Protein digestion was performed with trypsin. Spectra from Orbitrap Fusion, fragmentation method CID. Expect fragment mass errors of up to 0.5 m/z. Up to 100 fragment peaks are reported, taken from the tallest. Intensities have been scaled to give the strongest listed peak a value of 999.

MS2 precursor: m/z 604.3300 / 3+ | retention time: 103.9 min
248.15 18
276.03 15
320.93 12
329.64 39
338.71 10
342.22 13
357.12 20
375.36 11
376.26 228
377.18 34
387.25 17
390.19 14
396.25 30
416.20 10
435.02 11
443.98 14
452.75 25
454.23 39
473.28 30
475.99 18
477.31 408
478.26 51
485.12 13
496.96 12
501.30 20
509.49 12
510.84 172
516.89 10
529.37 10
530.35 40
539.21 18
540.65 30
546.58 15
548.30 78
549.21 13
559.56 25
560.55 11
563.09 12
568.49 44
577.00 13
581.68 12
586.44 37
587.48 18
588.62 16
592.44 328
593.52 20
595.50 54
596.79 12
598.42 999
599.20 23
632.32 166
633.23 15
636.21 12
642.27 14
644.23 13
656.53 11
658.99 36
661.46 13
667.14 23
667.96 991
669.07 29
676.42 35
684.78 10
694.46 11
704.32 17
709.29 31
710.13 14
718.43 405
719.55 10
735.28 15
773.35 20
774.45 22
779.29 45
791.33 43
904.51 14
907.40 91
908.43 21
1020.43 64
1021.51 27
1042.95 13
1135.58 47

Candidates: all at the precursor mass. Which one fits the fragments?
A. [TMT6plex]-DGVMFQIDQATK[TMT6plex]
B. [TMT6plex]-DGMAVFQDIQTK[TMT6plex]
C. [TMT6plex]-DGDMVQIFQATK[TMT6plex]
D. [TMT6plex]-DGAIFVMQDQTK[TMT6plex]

Choice A ([TMT6plex]-DGVMFQIDQATK[TMT6plex]).

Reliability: confident
Ion assignments: y1 376.26 | y1 M+1 377.18 | y5++ 396.25 | y6++ 452.75 | b6++ 454.23 | a3 473.28 | y2 477.31 | y2 M+1 478.26 | b3 501.30 | b7++ 510.84 | y3-H2O 530.35 | y3 548.30 | y3 M+1 549.21 | b8++ 568.49 | p-H2O+++ 598.42 | b4 632.32 | b4 M+1 633.23 | b10-H2O++ 658.99 | b10++ 667.96 | y4 676.42 | b11-H2O++ 709.29 | b11++ 718.43 | y5-H2O 773.35 | y5-NH3 774.45 | b5 779.29 | y5 791.33 | b6 907.40 | b6 M+1 908.43 | b7 1020.43 | b7 M+1 1021.51 | b8 1135.58